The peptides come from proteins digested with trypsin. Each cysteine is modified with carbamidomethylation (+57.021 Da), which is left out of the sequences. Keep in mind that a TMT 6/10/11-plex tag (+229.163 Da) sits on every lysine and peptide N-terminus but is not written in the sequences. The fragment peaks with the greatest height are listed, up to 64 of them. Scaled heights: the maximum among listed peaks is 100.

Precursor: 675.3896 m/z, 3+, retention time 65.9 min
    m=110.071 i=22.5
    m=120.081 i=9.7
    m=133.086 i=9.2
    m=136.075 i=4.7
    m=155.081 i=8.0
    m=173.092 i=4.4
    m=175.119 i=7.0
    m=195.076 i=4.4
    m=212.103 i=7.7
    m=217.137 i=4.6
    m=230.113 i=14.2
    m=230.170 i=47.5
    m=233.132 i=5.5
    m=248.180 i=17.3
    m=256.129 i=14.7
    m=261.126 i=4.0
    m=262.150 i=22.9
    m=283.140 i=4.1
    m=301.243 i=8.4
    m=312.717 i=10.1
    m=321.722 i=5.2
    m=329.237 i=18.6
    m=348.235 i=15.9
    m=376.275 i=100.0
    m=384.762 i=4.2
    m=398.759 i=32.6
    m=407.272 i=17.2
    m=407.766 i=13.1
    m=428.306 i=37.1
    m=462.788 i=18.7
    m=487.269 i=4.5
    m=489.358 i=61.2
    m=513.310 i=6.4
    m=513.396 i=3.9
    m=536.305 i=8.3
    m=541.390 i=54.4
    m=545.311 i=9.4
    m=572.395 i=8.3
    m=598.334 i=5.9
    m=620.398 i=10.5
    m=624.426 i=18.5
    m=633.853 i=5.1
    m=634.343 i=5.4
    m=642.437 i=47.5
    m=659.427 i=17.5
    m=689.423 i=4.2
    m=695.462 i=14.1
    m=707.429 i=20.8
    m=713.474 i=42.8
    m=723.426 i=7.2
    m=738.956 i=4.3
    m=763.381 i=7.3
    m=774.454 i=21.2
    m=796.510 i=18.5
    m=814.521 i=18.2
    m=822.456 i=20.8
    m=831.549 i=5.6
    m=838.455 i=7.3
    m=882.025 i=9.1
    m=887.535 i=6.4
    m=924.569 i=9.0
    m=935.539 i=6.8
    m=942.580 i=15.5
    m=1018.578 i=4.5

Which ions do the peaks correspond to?
* 376.28 = y1
* 489.36 = y2
* 541.39 = b3
* 642.44 = b4
* 230.17 = cleaved tag
* 713.47 = b5
* 428.31 = b2
* 707.43 = y4
* 822.46 = y5
* 329.24 = b1
* 796.51 = b6-H2O
* 624.43 = b4-H2O
* 814.52 = b6
* 942.58 = b7
* 230.11 = int(TQ)
* 695.46 = b5-H2O
* 620.40 = y3
* 924.57 = b7-H2O
* 301.24 = a1
* 155.08 = int(TA-H2O)
* 212.10 = int(TQ-H2O)
* 935.54 = y6
* 233.13 = int(M(+15.99)L-CO)
* 1018.58 = y7-CH4SO
* 173.09 = int(TA)
* 689.42 = y4-H2O
* 261.13 = int(M(+15.99)L)
* 513.40 = a3

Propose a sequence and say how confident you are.
VVITATQM(+15.99)LDSMIK
Conf.: very high
Other contenders: none

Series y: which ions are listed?
y1, y2, y3, y4, y5 and y6.

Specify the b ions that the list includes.
b1, b2, b3, b4, b5, b6 and b7.

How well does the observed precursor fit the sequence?
The error is +0.3 ppm, given a calculated m/z of 675.3894.